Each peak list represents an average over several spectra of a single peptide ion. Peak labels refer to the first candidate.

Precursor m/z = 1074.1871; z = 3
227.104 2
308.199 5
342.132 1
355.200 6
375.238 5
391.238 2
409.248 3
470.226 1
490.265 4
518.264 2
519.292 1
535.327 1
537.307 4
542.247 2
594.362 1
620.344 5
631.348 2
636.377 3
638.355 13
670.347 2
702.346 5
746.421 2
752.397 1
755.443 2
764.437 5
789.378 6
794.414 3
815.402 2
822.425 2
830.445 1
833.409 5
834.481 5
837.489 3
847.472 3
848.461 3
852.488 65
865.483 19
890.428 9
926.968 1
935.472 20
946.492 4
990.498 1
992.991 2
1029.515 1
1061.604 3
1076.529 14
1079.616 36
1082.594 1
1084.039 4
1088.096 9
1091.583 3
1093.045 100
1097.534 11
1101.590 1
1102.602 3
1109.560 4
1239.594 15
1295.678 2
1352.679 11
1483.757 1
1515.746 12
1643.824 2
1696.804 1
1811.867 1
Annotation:
- int(PE), 227.104
- int(DPE), 342.132
- int(PEK), 355.200
- y3, 375.238
- int(DPEK), 470.226
- y4, 490.265
- int(PEKY), 518.264
- int(PEKYL), 631.348
- y6, 702.346
- y7, 789.378
- int(PEKYLY), 794.414
- y14(2+), 822.425
- y8, 890.428
- y16(2+), 935.472
- y17(2+), 992.991
- y10, 1076.529
- y19-H2O(2+), 1084.039
- y19(2+), 1093.045
- y11, 1239.594
- y12, 1352.679
- y13, 1515.746
Match: VEM(+15.99)NVQYRVTDPEKYLYSVTSPDDSLR
Confidence: almost certain, 99%
Calculated monoisotopic mass: 3219.5394 Da; Bonds covered: 13 of 26; Order not fixed by the main ion series: V1-R8, V9-T10, P12-E13, S18-V19, P22-D23, S25-R27

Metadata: The material is from Escherichia coli. Peptide fragmentation: HCD.